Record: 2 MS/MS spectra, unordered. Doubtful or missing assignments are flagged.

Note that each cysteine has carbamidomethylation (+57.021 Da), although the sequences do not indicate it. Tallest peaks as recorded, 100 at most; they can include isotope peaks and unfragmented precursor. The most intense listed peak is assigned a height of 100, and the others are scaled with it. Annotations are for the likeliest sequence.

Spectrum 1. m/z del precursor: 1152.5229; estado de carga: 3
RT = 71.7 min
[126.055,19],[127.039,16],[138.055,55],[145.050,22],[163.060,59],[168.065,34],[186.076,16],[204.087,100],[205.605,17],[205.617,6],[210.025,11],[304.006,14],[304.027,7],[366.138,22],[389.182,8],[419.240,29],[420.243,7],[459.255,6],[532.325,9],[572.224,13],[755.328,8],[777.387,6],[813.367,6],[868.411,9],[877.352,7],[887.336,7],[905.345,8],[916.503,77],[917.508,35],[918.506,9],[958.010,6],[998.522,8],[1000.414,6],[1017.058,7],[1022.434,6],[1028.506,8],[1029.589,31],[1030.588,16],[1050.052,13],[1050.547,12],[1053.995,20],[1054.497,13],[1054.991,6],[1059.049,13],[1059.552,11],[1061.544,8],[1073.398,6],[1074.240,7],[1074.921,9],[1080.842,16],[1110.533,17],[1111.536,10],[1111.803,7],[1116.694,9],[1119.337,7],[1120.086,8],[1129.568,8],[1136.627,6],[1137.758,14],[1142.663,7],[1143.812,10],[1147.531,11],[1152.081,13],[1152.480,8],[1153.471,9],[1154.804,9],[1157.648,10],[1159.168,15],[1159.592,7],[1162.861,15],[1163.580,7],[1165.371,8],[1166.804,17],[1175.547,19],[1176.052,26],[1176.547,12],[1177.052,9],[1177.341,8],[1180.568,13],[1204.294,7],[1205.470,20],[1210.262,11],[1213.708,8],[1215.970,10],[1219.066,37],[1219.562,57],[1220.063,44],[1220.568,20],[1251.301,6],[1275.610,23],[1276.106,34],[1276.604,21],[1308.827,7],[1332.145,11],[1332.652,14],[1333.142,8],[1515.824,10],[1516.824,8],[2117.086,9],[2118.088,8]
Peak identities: no assignments
Sequence: not identified
Measured neutral mass: 3454.547 Da

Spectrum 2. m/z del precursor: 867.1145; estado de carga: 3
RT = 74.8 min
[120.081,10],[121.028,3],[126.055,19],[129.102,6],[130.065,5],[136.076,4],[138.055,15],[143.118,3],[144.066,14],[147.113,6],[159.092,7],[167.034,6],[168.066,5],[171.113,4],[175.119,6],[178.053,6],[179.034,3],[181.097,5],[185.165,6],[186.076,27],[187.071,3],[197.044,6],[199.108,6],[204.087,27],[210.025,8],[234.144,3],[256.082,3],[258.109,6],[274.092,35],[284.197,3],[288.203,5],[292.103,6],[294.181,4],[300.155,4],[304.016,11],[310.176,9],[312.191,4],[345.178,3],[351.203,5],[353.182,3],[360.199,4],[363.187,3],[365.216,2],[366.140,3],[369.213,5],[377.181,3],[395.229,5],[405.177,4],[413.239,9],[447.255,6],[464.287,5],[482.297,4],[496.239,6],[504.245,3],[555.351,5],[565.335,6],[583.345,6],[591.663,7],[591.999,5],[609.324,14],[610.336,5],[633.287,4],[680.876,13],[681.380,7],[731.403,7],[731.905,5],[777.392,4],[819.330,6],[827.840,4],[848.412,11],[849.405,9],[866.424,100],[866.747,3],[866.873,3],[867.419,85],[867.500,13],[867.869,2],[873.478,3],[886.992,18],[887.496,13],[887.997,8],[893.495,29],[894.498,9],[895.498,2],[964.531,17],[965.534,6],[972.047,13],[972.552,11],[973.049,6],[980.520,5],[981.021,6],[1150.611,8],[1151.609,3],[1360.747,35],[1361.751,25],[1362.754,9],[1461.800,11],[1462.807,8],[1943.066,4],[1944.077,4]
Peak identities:
oxonium HexNAc fragment: 138.055
a(2): 143.118
oxonium HexNAc fragment: 144.066
Imm-W: 159.092
oxonium HexNAc-2H2O: 168.066
b(2): 171.113
y(1): 175.119
int(PT-H2O): 181.097
oxonium HexNAc-H2O: 186.076
int(PT): 199.108
oxonium HexNAc: 204.087
oxonium NeuAc-H2O: 274.092
oxonium NeuAc: 292.103
int(LPT-H2O): 294.181
int(LPT): 312.191
b(4)-H2O: 351.203
y(3): 360.199
oxonium HexHexNAc: 366.140
b(4): 369.213
int(PTIT): 413.239
y(8)++: 447.255
b(5)-H2O: 464.287
b(5): 482.297
a(6): 555.351
b(6)-H2O: 565.335
b(6): 583.345
y(16)+++: 591.663
y(16)+++ M+1: 591.999
y(5): 610.336
y(12)++: 680.876
y(12)++ M+1: 681.380
y(13)++: 731.403
y(13)++ M+1: 731.905
y(16)++: 886.992
y(16)++ M+1: 887.496
y(16)++ M+2: 887.997
y(8): 893.495
y(8) M+1: 894.498
y(8) M+2: 895.498
y(9): 964.531
y(9) M+1: 965.534
Y0++: 972.047
Y0++ M+1: 972.552
Y0++ M+2: 973.049
y(10): 1150.611
y(10) M+1: 1151.609
y(12): 1360.747
y(12) M+1: 1361.751
y(12) M+2: 1362.754
y(13): 1461.800
y(13) M+1: 1462.807
Sequence: GLPTITPLWAPSVHIGQR with O-linked sugar of composition HexNAc1Hex1NeuAc1 (+656.228 Da) (unlocalised) 0.90
Measured neutral mass: 2598.322 Da

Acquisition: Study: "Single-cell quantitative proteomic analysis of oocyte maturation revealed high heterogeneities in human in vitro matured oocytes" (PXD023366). The sample was taken from Homo sapiens. Single-cell label-free proteomics compared human oocytes at the germinal vesicle (immature) stage with metaphase II oocytes matured in vitro or in vivo, to describe protein changes during maturation and heterogeneity of in vitro matured oocytes. Several oocytes were often taken from the same donor. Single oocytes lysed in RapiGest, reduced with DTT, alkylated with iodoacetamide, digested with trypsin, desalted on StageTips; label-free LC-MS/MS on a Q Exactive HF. The protein sample was treated with trypsin for digestion. Note that the data were acquired on Q Exactive HF with HCD fragmentation.